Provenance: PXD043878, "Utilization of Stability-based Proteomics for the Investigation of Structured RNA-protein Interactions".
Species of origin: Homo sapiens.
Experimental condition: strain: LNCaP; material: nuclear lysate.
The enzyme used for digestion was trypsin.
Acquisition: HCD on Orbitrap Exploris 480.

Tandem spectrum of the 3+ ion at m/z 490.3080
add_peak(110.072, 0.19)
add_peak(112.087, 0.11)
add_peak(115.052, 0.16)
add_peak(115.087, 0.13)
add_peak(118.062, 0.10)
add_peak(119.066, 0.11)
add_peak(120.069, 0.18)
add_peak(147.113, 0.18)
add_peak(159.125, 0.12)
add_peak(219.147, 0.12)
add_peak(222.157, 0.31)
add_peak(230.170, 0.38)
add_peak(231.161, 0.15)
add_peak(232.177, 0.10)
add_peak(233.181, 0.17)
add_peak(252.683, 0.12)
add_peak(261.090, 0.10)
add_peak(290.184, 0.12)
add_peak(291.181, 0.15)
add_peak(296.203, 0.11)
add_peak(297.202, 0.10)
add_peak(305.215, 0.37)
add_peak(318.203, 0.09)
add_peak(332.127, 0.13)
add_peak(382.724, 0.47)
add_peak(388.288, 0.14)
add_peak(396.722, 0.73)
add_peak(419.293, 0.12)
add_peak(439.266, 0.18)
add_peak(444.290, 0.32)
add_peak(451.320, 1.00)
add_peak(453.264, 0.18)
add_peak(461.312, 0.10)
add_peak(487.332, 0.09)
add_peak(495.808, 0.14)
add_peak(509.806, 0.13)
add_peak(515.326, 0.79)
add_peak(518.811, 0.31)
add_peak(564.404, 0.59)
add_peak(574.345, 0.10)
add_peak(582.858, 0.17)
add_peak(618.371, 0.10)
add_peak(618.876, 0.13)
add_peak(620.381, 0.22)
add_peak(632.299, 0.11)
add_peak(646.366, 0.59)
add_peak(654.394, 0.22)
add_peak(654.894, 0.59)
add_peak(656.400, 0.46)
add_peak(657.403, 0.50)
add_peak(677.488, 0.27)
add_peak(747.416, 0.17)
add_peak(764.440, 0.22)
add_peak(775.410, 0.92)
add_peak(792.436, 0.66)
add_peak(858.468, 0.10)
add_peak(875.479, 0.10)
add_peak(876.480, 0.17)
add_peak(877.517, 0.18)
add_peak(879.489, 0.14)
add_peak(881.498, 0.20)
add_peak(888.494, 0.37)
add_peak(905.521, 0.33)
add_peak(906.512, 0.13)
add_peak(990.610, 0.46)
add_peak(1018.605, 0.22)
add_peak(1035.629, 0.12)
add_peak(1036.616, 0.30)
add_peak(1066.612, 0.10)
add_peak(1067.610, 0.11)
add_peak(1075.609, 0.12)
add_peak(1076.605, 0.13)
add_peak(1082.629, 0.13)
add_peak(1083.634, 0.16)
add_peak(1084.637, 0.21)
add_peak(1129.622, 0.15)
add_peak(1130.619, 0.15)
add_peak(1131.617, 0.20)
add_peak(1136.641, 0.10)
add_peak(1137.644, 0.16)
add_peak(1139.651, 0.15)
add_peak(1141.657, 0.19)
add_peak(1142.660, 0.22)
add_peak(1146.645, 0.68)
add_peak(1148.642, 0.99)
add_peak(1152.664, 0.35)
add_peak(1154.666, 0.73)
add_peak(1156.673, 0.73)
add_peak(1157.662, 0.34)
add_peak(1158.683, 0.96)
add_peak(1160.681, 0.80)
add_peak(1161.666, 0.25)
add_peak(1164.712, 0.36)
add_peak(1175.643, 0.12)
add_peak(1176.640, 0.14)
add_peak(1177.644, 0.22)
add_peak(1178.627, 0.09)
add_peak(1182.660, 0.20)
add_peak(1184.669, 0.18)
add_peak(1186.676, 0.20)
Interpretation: (tmtpro)-RAMELLK(tmtpro) (prob. 95%)
Modified residues: a TMTpro tag on the N-terminus and a TMTpro tag on K7
Elemental formula: C53[13C]14H119N13[15N]4O16S
Monoisotopic mass: 1467.9093 Da
Bond coverage: 4 of 6
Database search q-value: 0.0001
Precursor neutral mass: 1467.902 Da
Order not fixed by the main ion series: A2-E4
Assigned peaks: 112.087 = imm R-NH3; 231.161 = b1^2; 305.215 = tag ion; 332.127 = internal-AME; 396.722 = b4^2; 451.320 = y1; 453.264 = b5^2; 461.312 = b1; 509.806 = b6^2; 515.326 = b2-NH3; 564.404 = y2; 646.366 = b3-NH3; 677.488 = y3; 764.440 = a4; 775.410 = b4-NH3; 792.436 = b4; 888.494 = b5-NH3; 905.521 = b5; 990.610 = a6; 1018.605 = b6